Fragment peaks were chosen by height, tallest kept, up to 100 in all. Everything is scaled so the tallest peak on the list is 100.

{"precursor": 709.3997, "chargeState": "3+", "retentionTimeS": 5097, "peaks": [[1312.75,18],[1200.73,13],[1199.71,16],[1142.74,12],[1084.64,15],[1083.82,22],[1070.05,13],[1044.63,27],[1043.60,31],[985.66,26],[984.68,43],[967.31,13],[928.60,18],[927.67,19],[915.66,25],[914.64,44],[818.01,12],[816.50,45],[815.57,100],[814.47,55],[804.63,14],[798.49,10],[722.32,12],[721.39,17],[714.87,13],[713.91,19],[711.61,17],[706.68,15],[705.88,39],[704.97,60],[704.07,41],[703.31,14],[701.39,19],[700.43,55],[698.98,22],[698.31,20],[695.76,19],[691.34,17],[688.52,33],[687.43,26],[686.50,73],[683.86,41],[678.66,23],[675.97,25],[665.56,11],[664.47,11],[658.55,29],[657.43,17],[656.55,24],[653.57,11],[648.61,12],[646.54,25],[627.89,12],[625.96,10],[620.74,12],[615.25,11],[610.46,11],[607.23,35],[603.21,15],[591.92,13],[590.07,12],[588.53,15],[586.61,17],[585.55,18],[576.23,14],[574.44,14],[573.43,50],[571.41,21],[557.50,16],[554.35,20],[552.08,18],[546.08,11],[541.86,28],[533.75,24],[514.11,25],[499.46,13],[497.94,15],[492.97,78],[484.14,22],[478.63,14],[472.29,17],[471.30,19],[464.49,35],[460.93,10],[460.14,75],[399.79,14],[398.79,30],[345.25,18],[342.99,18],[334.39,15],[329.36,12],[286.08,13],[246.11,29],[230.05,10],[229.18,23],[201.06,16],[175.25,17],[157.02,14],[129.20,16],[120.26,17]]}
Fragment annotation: y1 (175.25), y2 (246.11), y3 (345.25), y4 (460.14), y5 (573.43), y7 (815.57), y8 (914.64), y9 (1043.60), y10 (1142.74), y11 (1199.71), y12 (1312.75), b7 (814.47), b8 (927.67), b8++ (464.49), b9 (984.68), b9++ (492.97), b11++ (607.23), b12++ (656.55), y2-NH3 (229.18), y7-NH3 (798.49), a1 (129.20), y6 or b6 (686.50), y5 isotope (574.44), y7 isotope (816.50), y8 isotope (915.66), y11 isotope (1200.73)
Rank 1: RVSELTQLGVEVEILDVAR
Estimated confidence: 99%
Mods: none
Protein match: Probable cytosol aminopeptidase (pepA, A9VXD6)
Protein positions: 202-220
Protein's organism: Methylorubrum extorquens
Neutral mass: 2125.177 Da
Order taken from the database: R1-Q7, E13-I14

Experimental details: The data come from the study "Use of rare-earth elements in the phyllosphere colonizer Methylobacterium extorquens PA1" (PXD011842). The origin of the sample is Methylorubrum extorquens PA1. The sample: strain: PA1; material: bacterial cells; setting: in planta (Arabidopsis thaliana phyllosphere). Proteolysis: trypsin. Which instrument and fragmentation? Orbitrap Fusion and HCD. Fragment m/z values are accurate only to about 0.5.